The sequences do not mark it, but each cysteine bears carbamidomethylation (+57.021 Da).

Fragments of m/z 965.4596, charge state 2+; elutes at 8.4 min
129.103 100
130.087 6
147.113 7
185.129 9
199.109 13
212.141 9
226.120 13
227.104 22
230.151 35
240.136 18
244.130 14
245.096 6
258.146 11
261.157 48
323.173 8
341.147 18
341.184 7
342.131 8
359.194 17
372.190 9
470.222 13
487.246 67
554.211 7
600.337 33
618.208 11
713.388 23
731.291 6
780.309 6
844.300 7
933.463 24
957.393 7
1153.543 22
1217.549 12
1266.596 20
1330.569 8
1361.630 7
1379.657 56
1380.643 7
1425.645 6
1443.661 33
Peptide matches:
1) KETKPEPM(ox)EEDLPENK [0.90]
Modifications: oxidation on M8 | Precursor error: +0.5 ppm | Backbone bonds with an ion: 7 of 15 | Source protein: Stress-induced-phosphoprotein 1 (STIP1, P31948) | Position in protein: 207-222 | Species: Homo sapiens
Fragment ions: 129.103 y1-H2O | 130.087 y1-NH3 | 147.113 y1 | 199.109 int PE-CO | 227.104 int PE | 230.151 a2 | 240.136 b2-H2O | 244.130 y2-NH3 | 245.096 int PM(ox) | 258.146 b2 | 261.157 y2 | 341.147 int PEN | 341.184 b3-H2O | 359.194 b3 | 372.190 y3-H2O | 470.222 y4-NH3 | 487.246 y4 | 600.337 y5 | 618.208 int PM(ox)EED | 713.388 b6 | 731.291 int PM(ox)EEDL | 933.463 precursor-CH4SO++ | 1153.543 y10-CH4SO | 1217.549 y10 | 1266.596 b11-CH4SO | 1330.569 b11 | 1425.645 b12-H2O | 1443.661 b12

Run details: The sample was prepared from Homo sapiens. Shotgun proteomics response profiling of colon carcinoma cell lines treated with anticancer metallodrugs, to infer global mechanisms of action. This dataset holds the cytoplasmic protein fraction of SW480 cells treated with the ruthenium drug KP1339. Recorded for this sample: strain: SW480; material: cells; health: colon carcinoma; treatment: KP1339; extract: cytoplasmic fraction; method: Q Exactive shotgun proteomics. Cleavage enzyme: trypsin. Fragmentation type: HCD.